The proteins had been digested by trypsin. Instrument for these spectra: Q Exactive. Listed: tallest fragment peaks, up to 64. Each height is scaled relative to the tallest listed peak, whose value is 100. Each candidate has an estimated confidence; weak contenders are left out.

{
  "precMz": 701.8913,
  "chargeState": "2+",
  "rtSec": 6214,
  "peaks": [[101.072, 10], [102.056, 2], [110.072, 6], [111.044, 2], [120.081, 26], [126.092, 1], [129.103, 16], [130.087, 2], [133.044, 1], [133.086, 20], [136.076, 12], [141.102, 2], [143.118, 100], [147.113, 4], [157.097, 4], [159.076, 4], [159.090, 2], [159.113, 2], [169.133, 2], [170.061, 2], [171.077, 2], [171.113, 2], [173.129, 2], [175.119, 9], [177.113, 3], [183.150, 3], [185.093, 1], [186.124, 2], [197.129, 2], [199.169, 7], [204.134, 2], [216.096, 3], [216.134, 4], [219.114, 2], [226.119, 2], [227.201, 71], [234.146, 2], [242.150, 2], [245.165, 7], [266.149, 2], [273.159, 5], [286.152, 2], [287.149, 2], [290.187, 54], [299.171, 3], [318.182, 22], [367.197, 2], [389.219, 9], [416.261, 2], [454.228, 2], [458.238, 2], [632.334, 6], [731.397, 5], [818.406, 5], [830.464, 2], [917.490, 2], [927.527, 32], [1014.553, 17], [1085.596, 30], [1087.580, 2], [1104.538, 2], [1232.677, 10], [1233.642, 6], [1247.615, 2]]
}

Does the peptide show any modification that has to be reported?
Yes. Modification entry: carbamidomethylation on the N-terminus.

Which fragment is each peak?
101.07: imm(Q), 102.06: imm(E), 120.08: imm(F), 143.12: a1, 157.10: int. SP-CO, 159.08: int. AS, 169.13: int. PV-CO, 171.11: b1, 175.12: y1, 185.09: int. SP, 197.13: int. PV, 219.11: int. FA, 242.15: int. LQ, 286.15: y2-NH3, 290.19: a2, 318.18: b2, 389.22: b3, 416.26: y3, 458.24: b4-H2O, 632.33: y5, 731.40: y6, 830.46: y7, 927.53: y8, 1014.55: y9, 1085.60: y10, 1232.68: y11

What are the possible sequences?
[Carbamidomethyl]-LFASPVVSELQR
Probability: 0.85

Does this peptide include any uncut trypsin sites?
No, none.

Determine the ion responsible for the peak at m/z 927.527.
m/z 927.527 represents y8, namely the last 8 residues (PVVSELQR), charge 1+.